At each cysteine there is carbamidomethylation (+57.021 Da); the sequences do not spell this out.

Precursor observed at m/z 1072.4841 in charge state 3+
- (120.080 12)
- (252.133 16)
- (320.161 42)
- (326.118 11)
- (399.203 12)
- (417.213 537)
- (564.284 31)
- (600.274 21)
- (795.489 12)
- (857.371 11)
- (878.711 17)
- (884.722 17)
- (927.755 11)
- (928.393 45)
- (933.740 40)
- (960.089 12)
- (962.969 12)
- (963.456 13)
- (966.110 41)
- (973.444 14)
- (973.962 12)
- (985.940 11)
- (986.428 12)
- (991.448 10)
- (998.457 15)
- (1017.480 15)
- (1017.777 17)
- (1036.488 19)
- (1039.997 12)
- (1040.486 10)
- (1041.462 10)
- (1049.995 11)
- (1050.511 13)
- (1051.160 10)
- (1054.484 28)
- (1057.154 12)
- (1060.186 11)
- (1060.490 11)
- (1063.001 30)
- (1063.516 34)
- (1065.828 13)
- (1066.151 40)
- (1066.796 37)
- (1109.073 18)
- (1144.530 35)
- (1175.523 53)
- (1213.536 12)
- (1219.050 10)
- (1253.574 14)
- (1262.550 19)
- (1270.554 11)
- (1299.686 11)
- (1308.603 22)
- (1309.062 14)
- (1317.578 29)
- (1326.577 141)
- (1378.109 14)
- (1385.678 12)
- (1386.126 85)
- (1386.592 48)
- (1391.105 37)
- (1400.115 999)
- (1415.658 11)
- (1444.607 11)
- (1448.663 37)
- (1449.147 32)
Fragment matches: 1400.115 -> b25(2+), 417.213 -> y4, 1326.577 -> b24(2+), 1175.523 -> b21(2+), 928.393 -> b8, 320.161 -> y3, 1066.796 -> precursor-17(3+), 1448.663 -> b26(2+), 1391.105 -> b25-18(2+), 1144.530 -> y21(2+), 564.284 -> y5, 1317.578 -> b24-18(2+), 1308.603 -> y24(2+), 600.274 -> b5, 1262.550 -> b23(2+), 1036.488 -> y19-18(2+), 252.133 -> int(PPG), 973.444 -> y17(2+), 1253.574 -> b23-18(2+), 120.080 -> Imm-F, 1213.536 -> b11, 399.203 -> y4-18, 857.371 -> b7, 985.940 -> b18(2+), 1270.554 -> b12, 1219.050 -> b22(2+)
Putative peptide: ARDEQPCAPTSGPCLCGLHLESSQFPPGF (prob. 90%)
Mods: only the fixed ones
Chemical formula: C137H207N39O45S3
Theoretical neutral mass: 3214.4270 Da
Share of listed intensity explained: 74%
Neutral mass: 3214.430 Da
Order not fixed by the main ion series: A1-Q5, P6-C7, P9-S11, P13-L18, H19-E21, P27-F29

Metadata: Conditions of this sample: run type: standard. Spectra were acquired by HCD fragmentation. The peptides are synthetic standards.